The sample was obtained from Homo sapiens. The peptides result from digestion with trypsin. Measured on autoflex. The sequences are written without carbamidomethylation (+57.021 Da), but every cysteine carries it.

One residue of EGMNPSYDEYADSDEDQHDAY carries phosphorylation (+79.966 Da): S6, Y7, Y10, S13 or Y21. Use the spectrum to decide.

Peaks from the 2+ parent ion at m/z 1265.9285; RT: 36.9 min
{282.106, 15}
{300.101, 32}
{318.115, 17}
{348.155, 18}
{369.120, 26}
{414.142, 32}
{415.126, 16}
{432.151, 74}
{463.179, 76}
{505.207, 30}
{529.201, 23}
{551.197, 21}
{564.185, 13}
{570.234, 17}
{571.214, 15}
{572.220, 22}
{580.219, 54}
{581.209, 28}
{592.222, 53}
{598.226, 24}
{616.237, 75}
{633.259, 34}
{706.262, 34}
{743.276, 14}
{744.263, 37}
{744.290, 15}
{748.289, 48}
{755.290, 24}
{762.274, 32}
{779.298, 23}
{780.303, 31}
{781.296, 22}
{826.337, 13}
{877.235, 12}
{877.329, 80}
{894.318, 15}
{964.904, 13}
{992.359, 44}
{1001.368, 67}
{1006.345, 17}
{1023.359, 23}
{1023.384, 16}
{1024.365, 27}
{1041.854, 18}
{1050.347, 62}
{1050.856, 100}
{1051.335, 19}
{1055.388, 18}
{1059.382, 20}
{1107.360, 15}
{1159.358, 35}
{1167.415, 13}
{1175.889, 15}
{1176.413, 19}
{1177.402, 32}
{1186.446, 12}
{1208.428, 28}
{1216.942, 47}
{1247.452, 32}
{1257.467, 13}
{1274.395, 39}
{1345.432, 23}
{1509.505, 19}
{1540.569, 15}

The modification is located at S13, i.e. EGMNPSYDEYADS(ph)DEDQHDAY. Judged by y9 at 1159.358, y10 at 1274.395 and y11 at 1345.432, the fit is to S13 and not to Y10. Placement on S13 fits y9 at 1159.358, y10 at 1274.395 and y11 at 1345.432; placement on Y7 does not. Evidence: y9 at 1159.358, y10 at 1274.395 and y11 at 1345.432. Fits S13. Does not fit S6.

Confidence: 0.99
Matched peaks: {"b3-H2O": 300.101, "b3": 318.115, "int PSY": 348.155, "b4-H2O": 414.142, "b4-NH3": 415.126, "b4": 432.151, "int PSYD": 463.179, "y4": 505.207, "b5": 529.201, "int PSYDE": 592.222, "b6-H2O": 598.226, "b6": 616.237, "y5": 633.259, "y6": 748.289, "int PSYDEY": 755.290, "b7-NH3": 762.274, "b7": 779.298, "y7": 877.329, "b8": 894.318, "y8": 992.359, "y17-H3PO4++": 1001.368, "b9-NH3": 1006.345, "b9": 1023.384, "y17-NH3++": 1041.854, "y17++": 1050.347, "y17++ M+1": 1050.856, "y18++": 1107.360, "y9": 1159.358, "y10-H3PO4": 1176.413, "b10": 1186.446, "precursor-H3PO4++": 1216.942, "y11-H3PO4": 1247.452, "b11": 1257.467, "y10": 1274.395, "y11": 1345.432}